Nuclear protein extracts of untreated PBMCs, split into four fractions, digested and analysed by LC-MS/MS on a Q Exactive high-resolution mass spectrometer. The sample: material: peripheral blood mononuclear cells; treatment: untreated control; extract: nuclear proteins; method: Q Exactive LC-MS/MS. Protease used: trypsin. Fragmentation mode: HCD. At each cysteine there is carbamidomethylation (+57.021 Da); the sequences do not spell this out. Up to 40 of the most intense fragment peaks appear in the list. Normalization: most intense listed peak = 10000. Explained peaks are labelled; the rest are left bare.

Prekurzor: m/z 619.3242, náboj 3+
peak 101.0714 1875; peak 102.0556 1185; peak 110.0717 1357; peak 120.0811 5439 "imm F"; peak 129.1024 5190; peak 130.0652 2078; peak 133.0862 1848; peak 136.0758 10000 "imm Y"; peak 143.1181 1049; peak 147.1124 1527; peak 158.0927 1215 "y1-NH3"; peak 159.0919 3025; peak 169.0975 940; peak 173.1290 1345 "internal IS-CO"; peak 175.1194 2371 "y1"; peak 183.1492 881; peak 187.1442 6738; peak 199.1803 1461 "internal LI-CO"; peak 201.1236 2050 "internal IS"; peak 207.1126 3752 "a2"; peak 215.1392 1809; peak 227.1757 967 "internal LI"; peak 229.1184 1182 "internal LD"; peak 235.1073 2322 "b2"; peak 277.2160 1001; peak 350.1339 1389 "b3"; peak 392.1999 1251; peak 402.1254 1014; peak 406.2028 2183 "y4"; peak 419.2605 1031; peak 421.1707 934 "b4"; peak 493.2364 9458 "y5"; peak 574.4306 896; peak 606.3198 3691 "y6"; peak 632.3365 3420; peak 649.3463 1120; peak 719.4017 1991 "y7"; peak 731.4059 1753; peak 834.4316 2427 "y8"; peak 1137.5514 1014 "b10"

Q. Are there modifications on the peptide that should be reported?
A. No reportable modification.

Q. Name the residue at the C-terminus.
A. Arginine (R).

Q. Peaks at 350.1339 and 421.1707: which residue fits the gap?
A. The gap comes to 71.0368. The residue that fits is alanine (A), residue mass 71.0371.

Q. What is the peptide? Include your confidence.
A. YADAVKNFLDLISSSGR (confident, 99%)

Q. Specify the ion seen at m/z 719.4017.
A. m/z 719.4017 is labelled y7, which refers to the last 7 residues (LISSSGR), charge 1+.

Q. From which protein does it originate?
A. Ras GTPase-activating protein 3 (RASA3, Q14644), residues 550 to 566.